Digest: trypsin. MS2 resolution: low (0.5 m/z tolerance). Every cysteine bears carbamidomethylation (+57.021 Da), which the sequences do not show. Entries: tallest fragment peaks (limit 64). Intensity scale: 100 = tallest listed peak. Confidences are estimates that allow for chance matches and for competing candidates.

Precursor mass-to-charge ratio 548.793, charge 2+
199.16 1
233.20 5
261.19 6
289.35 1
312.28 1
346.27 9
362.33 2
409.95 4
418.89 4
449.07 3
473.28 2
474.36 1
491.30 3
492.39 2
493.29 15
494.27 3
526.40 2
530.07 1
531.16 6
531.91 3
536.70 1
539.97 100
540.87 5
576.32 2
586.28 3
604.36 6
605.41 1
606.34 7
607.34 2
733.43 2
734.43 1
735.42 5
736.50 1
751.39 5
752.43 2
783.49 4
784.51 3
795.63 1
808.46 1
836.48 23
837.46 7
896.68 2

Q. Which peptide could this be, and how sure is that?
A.
#1 LFTELFGNR (prob. 99%)

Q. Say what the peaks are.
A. 233.20: a2+; 261.19: b2+; 346.27: y3+; 362.33: b3+; 418.89: y7++; 473.28: b4-H2O+; 491.30: b4+; 493.29: y4+; 494.27: y4+ iso1; 539.97: parent-H2O++; 586.28: b5-H2O+; 604.36: b5+; 605.41: b5+ iso1; 606.34: y5+; 607.34: y5+ iso1; 733.43: b6-H2O+; 734.43: b6-H2O+ iso1; 735.42: y6+; 736.50: y6+ iso1; 751.39: b6+; 752.43: b6+ iso1; 808.46: b7+; 836.48: y7+; 837.46: y7+ iso1

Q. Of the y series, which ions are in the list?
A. y3, y4, y5, y6 and y7.

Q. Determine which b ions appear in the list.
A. b2, b3, b4, b5, b6 and b7.

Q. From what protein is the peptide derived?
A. Ankyrin-1 (CGI_10005301, K1PAK1), residues 343 to 351.

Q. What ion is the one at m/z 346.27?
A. Ion: y3+. m/z: 346.27. Corresponds to the last 3 residues (GNR), charge 1+.